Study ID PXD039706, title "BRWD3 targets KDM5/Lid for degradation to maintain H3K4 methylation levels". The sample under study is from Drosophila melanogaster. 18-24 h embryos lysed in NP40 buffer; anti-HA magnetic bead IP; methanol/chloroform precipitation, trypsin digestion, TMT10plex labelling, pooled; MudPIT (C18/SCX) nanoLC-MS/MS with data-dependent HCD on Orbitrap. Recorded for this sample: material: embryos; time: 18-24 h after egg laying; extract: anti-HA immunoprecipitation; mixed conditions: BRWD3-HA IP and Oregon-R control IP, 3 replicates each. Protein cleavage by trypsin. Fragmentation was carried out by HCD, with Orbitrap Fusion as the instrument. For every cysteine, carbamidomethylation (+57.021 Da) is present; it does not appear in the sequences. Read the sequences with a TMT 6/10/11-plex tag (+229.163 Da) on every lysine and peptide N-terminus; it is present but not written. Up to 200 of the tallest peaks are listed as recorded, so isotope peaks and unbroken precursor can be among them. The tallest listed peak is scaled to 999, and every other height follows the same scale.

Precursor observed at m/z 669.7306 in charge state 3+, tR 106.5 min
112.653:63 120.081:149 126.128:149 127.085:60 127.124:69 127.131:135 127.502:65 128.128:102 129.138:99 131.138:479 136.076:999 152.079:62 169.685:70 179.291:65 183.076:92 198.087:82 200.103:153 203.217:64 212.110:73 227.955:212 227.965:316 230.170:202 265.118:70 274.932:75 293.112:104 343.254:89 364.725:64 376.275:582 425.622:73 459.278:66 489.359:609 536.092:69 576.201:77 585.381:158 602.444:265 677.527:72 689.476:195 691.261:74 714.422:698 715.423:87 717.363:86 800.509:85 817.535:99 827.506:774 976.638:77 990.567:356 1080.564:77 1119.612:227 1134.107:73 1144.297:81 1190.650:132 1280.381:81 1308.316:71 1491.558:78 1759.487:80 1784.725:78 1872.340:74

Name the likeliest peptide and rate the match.
LLEELYEAQSLIK
Conf.: near certain

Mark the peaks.
376.28 is y1; 489.36 is y2; 602.44 is y3; 689.48 is y4; 817.54 is y5; 343.25 is b1; 585.38 is b3; 714.42 is b4; 827.51 is b5; 990.57 is b6; 1119.61 is b7; 1190.65 is b8; 800.51 is y5-NH3; 200.10 is int(AQ); 265.12 is int(YE-CO); 293.11 is int(YE); 136.08 is imm. Y; 230.17 is cleaved tag; 126.13 is reporter ion; 127.12 is reporter ion; 127.13 is reporter ion; 128.13 is reporter ion; 129.14 is reporter ion; 131.14 is reporter ion; 715.42 is b4 isotope

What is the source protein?
Innexin inx4 (zpg, Q9VRX6), residues 347 to 359.

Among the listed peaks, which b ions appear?
b1, b3, b4, b5, b6, b7 and b8.